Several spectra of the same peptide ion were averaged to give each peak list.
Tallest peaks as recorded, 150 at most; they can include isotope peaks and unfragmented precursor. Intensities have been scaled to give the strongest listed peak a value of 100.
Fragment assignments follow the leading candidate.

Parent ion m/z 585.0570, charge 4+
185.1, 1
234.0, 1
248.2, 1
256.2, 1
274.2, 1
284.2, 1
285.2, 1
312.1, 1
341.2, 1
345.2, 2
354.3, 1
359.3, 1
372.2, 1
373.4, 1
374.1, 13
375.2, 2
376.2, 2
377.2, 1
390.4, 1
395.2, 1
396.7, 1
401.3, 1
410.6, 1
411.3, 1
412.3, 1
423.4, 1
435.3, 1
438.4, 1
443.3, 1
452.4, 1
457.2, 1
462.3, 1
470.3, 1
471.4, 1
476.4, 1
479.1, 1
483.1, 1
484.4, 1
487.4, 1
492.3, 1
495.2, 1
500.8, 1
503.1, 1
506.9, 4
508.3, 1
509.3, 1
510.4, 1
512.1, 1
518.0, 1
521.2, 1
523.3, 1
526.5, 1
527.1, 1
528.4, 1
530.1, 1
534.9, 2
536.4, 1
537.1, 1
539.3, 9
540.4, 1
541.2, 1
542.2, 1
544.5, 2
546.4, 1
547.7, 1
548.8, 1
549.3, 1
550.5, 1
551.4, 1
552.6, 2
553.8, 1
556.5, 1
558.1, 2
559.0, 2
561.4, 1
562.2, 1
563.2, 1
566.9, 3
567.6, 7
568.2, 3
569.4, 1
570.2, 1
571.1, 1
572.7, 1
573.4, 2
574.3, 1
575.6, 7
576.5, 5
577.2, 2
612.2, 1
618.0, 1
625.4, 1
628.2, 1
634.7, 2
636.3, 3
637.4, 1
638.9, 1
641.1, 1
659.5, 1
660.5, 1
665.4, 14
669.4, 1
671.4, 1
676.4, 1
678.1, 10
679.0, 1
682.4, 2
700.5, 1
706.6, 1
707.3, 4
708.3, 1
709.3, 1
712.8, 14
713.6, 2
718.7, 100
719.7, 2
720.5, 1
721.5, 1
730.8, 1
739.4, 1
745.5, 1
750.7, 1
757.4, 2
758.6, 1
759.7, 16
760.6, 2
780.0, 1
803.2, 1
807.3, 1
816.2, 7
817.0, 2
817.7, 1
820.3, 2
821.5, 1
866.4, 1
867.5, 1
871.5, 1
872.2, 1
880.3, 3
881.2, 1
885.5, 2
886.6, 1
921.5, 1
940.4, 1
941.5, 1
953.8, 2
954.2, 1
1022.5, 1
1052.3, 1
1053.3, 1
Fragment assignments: 757.4 is y7; 634.7 is y11++; 678.1 is y12++; 759.7 is y13++; 506.9 is y13+++; 816.2 is y14++; 880.3 is y15++; 636.3 is y16+++; 665.4 is y17+++; 718.7 is y18+++; 707.3 is b6; 820.3 is b7; 712.8 is y18-NH3+++ or y18-H2O+++; 708.3 is b6 iso1; 758.6 is y7 iso1
Interpretation: ALC(+57.02)SFQIYSVPWKGTHTLTK [very strong]
Elemental formula: C108H165N27O29S
Protein match: Cystatin-C (Cst3, P14841)
Residues: 115-134
Organism: Rattus norvegicus

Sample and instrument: Sample from Rattus norvegicus. Fragmentation = CID. The fragment scans are low resolution (about ±0.5 m/z).